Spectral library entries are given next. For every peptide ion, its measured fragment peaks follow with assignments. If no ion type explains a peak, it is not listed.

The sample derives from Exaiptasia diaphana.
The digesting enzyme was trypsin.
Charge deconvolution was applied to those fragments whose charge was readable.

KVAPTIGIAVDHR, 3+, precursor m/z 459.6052
110.072 | 9 (immonium H)
143.118 | 16 (internal VA-CO)
169.098 | 5 (internal AP)
171.113 | 4 (internal VA)
175.119 | 20 (y1)
199.108 | 4 (internal PT)
270.145 | 5 (internal APT)
294.167 | 3 (y2-H2O)
312.178 | 100 (y2)
369.214 | 11 (internal VAPT)
427.206 | 10 (y3)
479.298 | 5 (b5-H2O)
497.310 | 5 (b5)
526.272 | 3 (y4)
580.290 | 3 (y5-NH3)
597.311 | 29 (y5)
639.419 | 3 (a7)
667.413 | 3 (b7)
767.416 | 12 (y7)
Posterior probability: 0.99